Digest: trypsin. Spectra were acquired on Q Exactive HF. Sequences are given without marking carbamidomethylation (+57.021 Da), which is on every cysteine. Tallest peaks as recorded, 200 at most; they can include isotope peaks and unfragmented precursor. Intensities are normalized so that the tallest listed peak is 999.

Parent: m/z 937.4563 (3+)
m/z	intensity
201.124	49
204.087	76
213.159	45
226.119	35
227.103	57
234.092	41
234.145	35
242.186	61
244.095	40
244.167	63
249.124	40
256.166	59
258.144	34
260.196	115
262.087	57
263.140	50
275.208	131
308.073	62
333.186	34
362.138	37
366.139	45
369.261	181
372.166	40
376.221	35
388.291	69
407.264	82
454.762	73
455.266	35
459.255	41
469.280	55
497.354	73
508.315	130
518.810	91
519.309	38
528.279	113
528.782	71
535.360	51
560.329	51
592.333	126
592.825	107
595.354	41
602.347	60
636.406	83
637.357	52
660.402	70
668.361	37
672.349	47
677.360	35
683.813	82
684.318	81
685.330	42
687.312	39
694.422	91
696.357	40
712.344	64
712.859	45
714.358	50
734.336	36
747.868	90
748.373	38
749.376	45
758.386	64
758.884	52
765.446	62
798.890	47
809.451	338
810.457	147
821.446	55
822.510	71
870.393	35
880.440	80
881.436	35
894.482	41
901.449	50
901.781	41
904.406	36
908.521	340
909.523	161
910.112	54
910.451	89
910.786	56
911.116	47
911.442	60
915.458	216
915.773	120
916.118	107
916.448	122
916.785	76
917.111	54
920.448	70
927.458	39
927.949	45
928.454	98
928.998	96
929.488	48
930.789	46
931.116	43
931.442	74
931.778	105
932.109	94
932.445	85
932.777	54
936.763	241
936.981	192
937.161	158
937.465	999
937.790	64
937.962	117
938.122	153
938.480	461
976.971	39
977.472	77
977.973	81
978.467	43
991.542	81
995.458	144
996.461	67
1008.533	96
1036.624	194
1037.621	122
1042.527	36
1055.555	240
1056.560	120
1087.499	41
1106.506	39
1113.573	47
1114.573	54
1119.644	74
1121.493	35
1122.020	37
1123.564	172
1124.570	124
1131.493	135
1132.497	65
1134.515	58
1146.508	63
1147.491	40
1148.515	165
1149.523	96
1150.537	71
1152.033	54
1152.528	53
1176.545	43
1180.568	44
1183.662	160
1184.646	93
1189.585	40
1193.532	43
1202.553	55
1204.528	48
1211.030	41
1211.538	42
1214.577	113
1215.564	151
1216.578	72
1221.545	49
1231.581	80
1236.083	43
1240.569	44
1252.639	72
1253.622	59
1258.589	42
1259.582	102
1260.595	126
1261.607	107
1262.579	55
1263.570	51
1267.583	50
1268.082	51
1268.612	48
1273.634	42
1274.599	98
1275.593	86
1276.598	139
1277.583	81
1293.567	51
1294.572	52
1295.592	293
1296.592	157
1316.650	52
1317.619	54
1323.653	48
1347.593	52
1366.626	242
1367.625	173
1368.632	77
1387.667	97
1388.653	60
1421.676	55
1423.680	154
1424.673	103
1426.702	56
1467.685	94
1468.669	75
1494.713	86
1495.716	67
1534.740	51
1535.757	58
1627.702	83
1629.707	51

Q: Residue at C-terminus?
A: K, lysine.

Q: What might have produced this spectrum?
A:
1) LVRPEVDVM[Oxidation]CTAFH[Oxidation]DNEETFLKK [90%]

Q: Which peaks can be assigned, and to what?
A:
b8: 908.521
b7: 809.451
b9: 1055.555
b3: 369.261
y9: 1123.564
b8 isotope: 909.523
y11: 1423.680
b7 isotope: 810.457
y10: 1276.598
y2: 275.208
y10-NH3 isotope: 1260.595
y9 isotope: 1124.570
precursor-CH4SO³⁺ isotope: 916.448
b9 isotope: 1056.560
b9²⁺: 528.279
precursor-CH4SO³⁺: 916.118
y10-NH3 2nd isotope: 1261.607
y11 isotope: 1424.673
y10-NH3: 1259.582
b12: 1387.667
y8: 1008.533
b6: 694.422
y12²⁺: 747.868
y12: 1494.713
y5: 636.406
precursor-CH4SO³⁺ 2nd isotope: 916.785
b8²⁺: 454.762
b11-CH4SO: 1252.639
b9²⁺ isotope: 528.782
y3: 388.291
y12 isotope: 1495.716
y11²⁺: 712.344
y6: 765.446
b13 isotope: 1535.757
b13: 1534.740
y4: 535.360
y20²⁺: 1221.545
b2: 213.159
b12-H2O²⁺: 685.330
y10-H2O: 1258.589
y7: 894.482
b5: 595.354
AFH[Oxidation] internal: 372.166
y12²⁺ isotope: 748.373
DVM[Oxidation] internal: 362.138
b8²⁺ isotope: 455.266

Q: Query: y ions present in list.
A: y2, y3, y4, y5, y6, y7, y8, y9, y10, y11, y12 and y20.

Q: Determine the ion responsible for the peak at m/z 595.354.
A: At m/z 595.354: b5, corresponding to the first 5 residues (LVRPE), charge 1+.

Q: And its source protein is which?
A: Albumin (ALB, P02768), residues 139 to 161.